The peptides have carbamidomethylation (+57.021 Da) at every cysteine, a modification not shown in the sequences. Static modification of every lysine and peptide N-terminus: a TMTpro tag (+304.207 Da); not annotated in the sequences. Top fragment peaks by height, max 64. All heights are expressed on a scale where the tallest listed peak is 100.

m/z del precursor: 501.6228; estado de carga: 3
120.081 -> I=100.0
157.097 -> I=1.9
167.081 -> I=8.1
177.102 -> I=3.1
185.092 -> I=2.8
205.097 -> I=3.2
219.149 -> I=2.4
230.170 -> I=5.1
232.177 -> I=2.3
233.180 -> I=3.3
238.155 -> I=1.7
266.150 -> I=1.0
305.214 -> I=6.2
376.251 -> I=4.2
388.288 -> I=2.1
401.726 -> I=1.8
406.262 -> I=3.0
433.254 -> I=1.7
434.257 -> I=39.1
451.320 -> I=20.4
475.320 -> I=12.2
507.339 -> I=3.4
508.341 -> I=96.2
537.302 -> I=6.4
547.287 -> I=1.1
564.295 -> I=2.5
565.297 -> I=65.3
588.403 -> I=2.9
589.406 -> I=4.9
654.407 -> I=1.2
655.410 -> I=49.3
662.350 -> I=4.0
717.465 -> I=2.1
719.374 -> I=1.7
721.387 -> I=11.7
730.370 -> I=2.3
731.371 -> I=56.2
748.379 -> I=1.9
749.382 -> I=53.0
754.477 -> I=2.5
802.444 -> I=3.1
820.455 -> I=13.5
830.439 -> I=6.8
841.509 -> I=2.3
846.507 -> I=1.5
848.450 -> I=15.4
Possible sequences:
- EMPSVFGK (confidence 99%)
Calculated monoisotopic mass: 1501.8460 Da
Mass error: +0.4 ppm
Share of listed intensity explained: 90%
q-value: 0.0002
Neutral mass: 1501.847 Da
Explained peaks:
451.320,y(1)
508.341,y(2)
655.410,y(3)
754.477,y(4)
841.509,y(5)
434.257,b(1)
565.297,b(2)
662.350,b(3)
749.382,b(4)
848.450,b(5)
547.287,b(2)-H2O
731.371,b(4)-H2O
830.439,b(5)-H2O
406.262,a(1)
537.302,a(2)
721.387,a(4)
820.455,a(5)
157.097,int PS-CO
167.081,int PS-H2O
177.102,int FG-CO
185.092,int PS
205.097,int FG
120.081,Imm-F
305.214,whole tag

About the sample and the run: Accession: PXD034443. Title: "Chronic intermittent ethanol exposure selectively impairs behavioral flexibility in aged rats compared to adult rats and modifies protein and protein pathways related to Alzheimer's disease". Taxonomy: Rattus norvegicus. Sample details: material: hippocampus; time: aged (70 weeks old at start); tmt mix: ethanol gavage and water gavage rats; fraction: 10. Proteolysis was carried out with trypsin. Tandem mass spectra were obtained on Q Exactive HF.